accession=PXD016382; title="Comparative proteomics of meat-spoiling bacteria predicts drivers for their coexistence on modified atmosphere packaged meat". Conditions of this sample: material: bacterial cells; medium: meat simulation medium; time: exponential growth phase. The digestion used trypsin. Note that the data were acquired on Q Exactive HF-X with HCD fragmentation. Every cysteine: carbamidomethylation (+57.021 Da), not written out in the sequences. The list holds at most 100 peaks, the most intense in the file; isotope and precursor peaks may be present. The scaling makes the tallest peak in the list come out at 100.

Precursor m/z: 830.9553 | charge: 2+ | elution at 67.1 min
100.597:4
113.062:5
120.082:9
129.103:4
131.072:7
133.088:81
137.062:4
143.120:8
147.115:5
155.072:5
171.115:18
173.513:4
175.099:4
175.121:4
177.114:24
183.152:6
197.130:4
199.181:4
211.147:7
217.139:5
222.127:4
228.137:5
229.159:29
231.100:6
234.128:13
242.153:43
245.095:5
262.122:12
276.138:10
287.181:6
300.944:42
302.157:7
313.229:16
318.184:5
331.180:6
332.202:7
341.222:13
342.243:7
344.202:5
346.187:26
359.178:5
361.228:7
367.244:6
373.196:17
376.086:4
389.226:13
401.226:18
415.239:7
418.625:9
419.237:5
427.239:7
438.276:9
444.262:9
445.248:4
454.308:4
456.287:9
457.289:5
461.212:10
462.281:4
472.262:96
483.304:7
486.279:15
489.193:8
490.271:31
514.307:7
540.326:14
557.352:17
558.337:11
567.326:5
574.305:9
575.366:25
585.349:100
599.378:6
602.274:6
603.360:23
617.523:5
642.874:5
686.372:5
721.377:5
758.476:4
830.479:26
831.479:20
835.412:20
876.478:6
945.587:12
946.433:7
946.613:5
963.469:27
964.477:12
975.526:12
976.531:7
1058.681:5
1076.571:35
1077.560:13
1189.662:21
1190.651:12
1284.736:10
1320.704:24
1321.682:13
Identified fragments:
175.121	y1 +R
346.187	y3 +GN
461.212	y4 +D
574.305	y5 +L
721.377	y6 +F
835.412	y7 +N
963.469	y8 +Q
1076.571	y9 +L
171.115	b2 +VA
242.153	b3 +A
341.222	b4 +V
472.262	b5 +M
585.349	b6 +I
143.120	a2
313.229	a4
557.352	a6
302.157	int. AVM
344.202	int. VMI
373.196	int. AAVM
415.239	int. AVMI
457.289	int. VMIL
486.279	int. MILQ
120.082	imm. F
964.477	y8 isotope
Assignment: VAAVMILQNFLDGNR
Assignment confidence: 0.99
Competing matches: nothing close
PTMs: none | Precursor error: +11.7 ppm | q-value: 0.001